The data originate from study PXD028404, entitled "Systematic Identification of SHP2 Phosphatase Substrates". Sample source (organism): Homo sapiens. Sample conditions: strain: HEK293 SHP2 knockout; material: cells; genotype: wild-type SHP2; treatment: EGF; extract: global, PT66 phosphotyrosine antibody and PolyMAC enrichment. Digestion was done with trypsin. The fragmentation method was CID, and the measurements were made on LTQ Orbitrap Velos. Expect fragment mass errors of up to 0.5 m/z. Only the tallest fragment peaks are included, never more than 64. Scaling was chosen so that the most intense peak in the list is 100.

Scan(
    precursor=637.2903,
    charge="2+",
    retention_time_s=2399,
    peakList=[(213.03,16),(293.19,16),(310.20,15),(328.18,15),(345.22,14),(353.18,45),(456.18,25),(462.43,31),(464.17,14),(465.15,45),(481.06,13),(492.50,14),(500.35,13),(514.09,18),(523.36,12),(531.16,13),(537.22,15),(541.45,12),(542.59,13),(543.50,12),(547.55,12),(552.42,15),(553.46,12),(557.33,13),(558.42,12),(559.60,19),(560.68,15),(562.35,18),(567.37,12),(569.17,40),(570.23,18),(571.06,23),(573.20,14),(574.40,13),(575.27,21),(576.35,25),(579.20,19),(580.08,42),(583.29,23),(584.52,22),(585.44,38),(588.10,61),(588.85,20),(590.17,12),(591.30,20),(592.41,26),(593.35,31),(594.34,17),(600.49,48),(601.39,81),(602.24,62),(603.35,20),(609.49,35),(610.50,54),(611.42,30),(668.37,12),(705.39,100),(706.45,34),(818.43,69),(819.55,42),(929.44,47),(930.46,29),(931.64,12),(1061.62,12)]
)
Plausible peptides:
1. DPDQLY(ph)TTLK (confidence 95%)
Modified residues: phosphorylation on Y6
Chemical formula: C53H85N12O22P
Calculated mass: 1272.5639 Da
Mass error: +1.7 ppm
Matched intensity: 30%
Backbone bonds with an ion: 6 of 9
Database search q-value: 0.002
Protein match: Histone acetyltransferase KAT2A (KAT2A, Q92830)
Taxon: Homo sapiens
Neutral mass: 1272.566 Da
What each peak is: 705.39 [y5]; 818.43 [y6]; 353.18 [y5 2+]; 580.08 [y9 2+]; 819.55 [y6 iso1]; 569.17 [b5]; 706.45 [y5 iso1]; 462.43 [y4]; 456.18 [b4]; 570.23 [b5 iso1]; 213.03 [b2]; 328.18 [b3]; 310.20 [b3-H2O]; 1061.62 [y8]